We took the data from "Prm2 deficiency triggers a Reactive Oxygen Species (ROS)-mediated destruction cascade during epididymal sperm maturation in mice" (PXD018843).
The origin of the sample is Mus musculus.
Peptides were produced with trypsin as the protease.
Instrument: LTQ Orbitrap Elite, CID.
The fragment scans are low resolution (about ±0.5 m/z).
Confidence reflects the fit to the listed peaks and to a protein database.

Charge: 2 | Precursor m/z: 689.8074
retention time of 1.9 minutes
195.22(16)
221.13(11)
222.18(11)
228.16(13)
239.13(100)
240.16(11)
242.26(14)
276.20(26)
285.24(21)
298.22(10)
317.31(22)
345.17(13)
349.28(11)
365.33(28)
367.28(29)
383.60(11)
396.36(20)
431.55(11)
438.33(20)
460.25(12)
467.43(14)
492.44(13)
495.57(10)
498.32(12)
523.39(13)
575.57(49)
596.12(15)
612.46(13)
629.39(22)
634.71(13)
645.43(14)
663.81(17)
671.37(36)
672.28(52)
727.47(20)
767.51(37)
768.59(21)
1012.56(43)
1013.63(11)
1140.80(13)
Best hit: THQATLDNM[+15.9949]M[+15.9949]GK 0.99
Modified residues: oxidation on M9 and oxidation on M10 | Elemental formula: C54H91N17O21S2 | Error: -1.0 ppm | Bond coverage: 6 of 11 | Protein: Uncharacterized protein C6orf163 homolog (Gm136, Q3V037) | Position in protein: 242-253 | Precursor neutral mass: 1377.600 Da
Identified fragments:
195.22(16) [?]
221.13(11) [b2-H2O]
222.18(11) [?]
228.16(13) [?]
239.13(100) [b2]
240.16(11) [?]
242.26(14) [?]
276.20(26) [?]
285.24(21) [?]
298.22(10) [?]
317.31(22) [?]
345.17(13) [?]
349.28(11) [b3-H2O]
365.33(28) [?]
367.28(29) [b3]
383.60(11) [?]
396.36(20) [?]
431.55(11) [?]
438.33(20) [b4]
460.25(12) [?]
467.43(14) [?]
492.44(13) [?]
495.57(10) [?]
498.32(12) [y4]
523.39(13) [?]
575.57(49) [?]
596.12(15) [?]
612.46(13) [y5]
629.39(22) [?]
634.71(13) [?]
645.43(14) [?]
663.81(17) [?]
671.37(36) [?]
672.28(52) [?]
727.47(20) [y6]
767.51(37) [b7]
768.59(21) [b7 13C]
1012.56(43) [y9]
1013.63(11) [y9 13C]
1140.80(13) [?]